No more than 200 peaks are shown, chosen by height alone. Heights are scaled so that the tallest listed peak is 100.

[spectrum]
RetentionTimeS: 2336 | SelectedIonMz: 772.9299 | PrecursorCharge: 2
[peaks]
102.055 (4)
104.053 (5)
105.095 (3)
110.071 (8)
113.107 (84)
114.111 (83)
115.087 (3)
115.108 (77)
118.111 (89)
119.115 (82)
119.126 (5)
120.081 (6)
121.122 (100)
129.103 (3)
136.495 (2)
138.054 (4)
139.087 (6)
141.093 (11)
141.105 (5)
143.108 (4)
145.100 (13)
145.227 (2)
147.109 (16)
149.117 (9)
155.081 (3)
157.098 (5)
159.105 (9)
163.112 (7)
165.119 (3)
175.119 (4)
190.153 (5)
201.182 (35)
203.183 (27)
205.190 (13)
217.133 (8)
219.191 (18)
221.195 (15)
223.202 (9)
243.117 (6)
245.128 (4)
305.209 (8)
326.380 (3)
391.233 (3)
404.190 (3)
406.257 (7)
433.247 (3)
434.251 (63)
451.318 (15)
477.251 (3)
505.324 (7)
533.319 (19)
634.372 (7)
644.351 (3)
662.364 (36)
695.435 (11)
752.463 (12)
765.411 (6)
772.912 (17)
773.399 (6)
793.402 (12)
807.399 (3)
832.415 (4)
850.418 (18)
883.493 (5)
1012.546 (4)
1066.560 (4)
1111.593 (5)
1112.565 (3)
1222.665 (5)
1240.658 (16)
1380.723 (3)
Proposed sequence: (+304.21)-EVEMGPFK(+304.21) (99%)
Formula: C56[13C]14H113N15[15N]2O19S; Precursor error: -5.0 ppm; Explained intensity: 70%; Backbone bonds with an ion: 6 of 7; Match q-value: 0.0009
What each peak is:
y1 451.32
y3 695.44
y4 752.46
y5 883.49
y6 1012.55
y7 1111.59
b1 434.25
b2 533.32
b3 662.36
b4 793.40
b5 850.42
b3-H2O 644.35
b5-H2O 832.42
a1 406.26
a2 505.32
a3 634.37
a4 765.41
internal GP 155.08
internal PF-CO 217.13
internal PF 245.13
imm(E) 102.06
imm(M) 104.05
whole tag 305.21
tag reporter 113.11
tag reporter 114.11
tag reporter 115.11
tag reporter 118.11
tag reporter 119.12
tag reporter 121.12

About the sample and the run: Taxonomy: Capra hircus. The sample: strain: Anhui white goat; material: ovary; itraq mix: prepubertal and pubertal ovaries. For digestion, trypsin was used. The mass spectrometer was Q Exactive HF.